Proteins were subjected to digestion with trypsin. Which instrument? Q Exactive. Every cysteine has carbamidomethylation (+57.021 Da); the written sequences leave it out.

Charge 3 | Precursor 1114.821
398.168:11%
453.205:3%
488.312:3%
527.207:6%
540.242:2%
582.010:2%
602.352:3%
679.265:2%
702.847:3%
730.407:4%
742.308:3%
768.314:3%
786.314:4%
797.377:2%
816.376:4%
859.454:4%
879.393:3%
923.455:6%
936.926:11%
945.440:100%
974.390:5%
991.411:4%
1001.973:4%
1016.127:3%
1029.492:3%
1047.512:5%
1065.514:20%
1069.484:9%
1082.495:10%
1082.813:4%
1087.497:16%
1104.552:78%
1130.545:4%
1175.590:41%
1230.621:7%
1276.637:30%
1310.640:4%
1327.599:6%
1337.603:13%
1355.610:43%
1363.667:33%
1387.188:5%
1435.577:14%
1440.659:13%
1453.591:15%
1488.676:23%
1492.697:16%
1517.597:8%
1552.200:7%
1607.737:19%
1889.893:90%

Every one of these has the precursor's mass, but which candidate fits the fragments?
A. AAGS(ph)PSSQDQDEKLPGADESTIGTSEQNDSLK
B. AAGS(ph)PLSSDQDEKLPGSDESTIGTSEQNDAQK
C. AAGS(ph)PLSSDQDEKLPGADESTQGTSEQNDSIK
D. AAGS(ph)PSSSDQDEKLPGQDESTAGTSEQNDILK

Candidate D, AAGS(ph)PSSSDQDEKLPGQDESTAGTSEQNDILK. Compare the matched b and y ions: 1 for A, 1 for B, 1 for C and 17 for D.

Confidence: good
Marked peaks:
internal PGQD	398.168
b6-H3PO4	453.205
y4	488.312
internal PGQDE	527.207
b7-H3PO4	540.242
y5	602.352
y6	730.407
b9-H3PO4	742.308
y7	859.454
y18-NH3 2+	936.926
y18 2+	945.440
y19 2+	1001.973
y9	1047.512
y10	1104.552
y21 2+	1130.545
y11	1175.590
y12	1276.637
b14-H3PO4	1355.610
y13	1363.667
b14-H2O	1435.577
b14	1453.591
y28 2+	1488.676
y14	1492.697
y15	1607.737
y18	1889.893